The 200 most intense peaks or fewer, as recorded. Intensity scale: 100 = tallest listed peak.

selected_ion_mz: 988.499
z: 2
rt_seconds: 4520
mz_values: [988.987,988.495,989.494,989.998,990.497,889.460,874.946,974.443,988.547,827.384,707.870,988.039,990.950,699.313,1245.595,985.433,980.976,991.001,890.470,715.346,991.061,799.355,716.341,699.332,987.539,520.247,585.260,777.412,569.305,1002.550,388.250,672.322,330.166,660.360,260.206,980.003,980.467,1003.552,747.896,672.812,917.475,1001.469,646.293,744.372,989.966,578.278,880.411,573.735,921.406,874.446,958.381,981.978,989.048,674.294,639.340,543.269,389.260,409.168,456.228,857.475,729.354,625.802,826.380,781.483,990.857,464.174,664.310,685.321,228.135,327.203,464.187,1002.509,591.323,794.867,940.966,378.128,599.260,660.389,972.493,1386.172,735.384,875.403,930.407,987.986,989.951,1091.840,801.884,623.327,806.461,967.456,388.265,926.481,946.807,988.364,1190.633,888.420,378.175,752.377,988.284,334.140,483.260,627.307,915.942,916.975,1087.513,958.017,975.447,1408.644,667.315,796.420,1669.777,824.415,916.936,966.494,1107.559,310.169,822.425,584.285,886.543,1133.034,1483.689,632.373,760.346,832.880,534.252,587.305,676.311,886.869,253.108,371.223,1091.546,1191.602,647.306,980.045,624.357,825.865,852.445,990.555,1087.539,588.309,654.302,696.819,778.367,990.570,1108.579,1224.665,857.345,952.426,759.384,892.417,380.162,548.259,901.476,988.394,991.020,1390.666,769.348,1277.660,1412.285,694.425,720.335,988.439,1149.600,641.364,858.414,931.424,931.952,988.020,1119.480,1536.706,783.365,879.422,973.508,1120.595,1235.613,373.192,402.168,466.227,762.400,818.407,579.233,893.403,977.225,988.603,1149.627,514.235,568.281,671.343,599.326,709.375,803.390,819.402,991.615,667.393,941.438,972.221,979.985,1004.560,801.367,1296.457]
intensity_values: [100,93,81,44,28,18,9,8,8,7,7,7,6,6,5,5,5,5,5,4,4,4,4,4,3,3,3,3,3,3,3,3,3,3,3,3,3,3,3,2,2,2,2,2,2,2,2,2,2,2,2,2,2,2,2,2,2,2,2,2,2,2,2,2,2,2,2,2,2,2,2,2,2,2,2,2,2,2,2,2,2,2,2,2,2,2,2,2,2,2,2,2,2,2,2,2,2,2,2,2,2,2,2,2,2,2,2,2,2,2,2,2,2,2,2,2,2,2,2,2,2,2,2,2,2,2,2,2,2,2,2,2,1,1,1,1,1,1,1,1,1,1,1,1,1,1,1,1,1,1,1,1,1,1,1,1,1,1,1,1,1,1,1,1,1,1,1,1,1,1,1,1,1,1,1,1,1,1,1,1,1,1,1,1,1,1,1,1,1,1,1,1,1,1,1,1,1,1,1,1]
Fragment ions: b3 = 330.17; y3-NH3 = 371.22; internal-LMQ = 373.19; y3 = 388.25; b10-NH3++ = 584.29; y5 = 632.37; y10++ = 639.34; b11++ = 672.81; b6 = 699.31; y11++ = 707.87; b12-H2O++ = 720.34; b12++ = 729.35; b13++ = 794.87; b7 = 827.38; y14++ = 874.45; y7 = 889.46; y7 13C = 890.47; y15++ = 931.95; b8 = 974.44; b8 13C = 975.45; p-NH3++ = 979.99; p++ = 988.50; y8 = 1002.55; y8 13C = 1003.55; y8 13C2 = 1004.56; b9 = 1087.51; y9 = 1149.63; y10 = 1277.66
Candidates, best first:
1. LDTMTHQFLPC[+57.0215]LMQLK [very high]
Molecular formula: C87H142N22O24S3
Share of listed intensity explained: 24%
Bond coverage: 11 of 15

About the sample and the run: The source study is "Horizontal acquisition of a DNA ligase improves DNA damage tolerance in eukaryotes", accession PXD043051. Sample source (organism): Adineta vaga. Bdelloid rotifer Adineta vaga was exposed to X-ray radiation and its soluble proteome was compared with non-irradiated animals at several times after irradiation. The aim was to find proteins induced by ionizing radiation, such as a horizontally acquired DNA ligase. Sample details: material: whole animal soluble protein extract. Protease for the digest: trypsin. For these measurements the instrument was timsTOF Pro.